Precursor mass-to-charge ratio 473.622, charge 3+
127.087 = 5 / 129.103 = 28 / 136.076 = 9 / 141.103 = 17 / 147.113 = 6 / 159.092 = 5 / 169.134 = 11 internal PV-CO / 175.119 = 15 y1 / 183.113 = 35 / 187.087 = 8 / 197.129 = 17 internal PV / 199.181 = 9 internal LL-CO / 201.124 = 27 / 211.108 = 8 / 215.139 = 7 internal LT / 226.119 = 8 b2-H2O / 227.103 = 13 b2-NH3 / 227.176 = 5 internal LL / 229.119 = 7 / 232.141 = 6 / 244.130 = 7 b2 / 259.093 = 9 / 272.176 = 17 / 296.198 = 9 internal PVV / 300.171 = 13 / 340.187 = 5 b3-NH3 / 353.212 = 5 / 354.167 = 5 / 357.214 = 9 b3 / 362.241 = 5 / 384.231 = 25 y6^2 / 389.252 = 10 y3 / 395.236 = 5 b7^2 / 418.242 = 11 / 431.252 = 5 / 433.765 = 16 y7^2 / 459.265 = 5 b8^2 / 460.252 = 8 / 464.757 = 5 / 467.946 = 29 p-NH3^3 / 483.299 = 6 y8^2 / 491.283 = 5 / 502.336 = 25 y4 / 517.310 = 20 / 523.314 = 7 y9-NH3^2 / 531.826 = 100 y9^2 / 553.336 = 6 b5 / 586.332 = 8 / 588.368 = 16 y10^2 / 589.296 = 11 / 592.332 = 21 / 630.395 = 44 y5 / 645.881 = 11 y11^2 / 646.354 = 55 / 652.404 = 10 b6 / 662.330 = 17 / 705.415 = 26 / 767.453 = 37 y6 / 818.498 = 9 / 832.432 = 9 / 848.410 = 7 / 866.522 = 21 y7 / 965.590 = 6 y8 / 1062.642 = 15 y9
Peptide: KDIPVVHQLLTR
Conf.: 0.99
Also possible: none
Mods: none; Molecular formula: C64H111N19O17; Calculated mass: 1417.8405 Da; Bonds covered: 10 of 11; Measured neutral mass: 1417.844 Da; Order not fixed by the main ion series: L10-T11
Probably mixed in: EVEELILTESKK (3+), giving y1 147.113, b2 229.119, y3 362.241, y4 491.283, y5 592.332, y6 705.415, y7 818.498

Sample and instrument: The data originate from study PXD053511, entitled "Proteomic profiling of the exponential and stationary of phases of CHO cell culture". Sample from Cricetulus griseus. The sample: strain: CHO-K1GS (non-antibody producing); material: cell pellet; medium: CD FortiCHO with 4 mM L-glutamine; treatment: cycloheximide before harvest; dose: 100 µg/ml for 5 min; time: 96 h (exponential phase). Cleaved with trypsin. Instrument = Orbitrap Eclipse; fragmentation = HCD.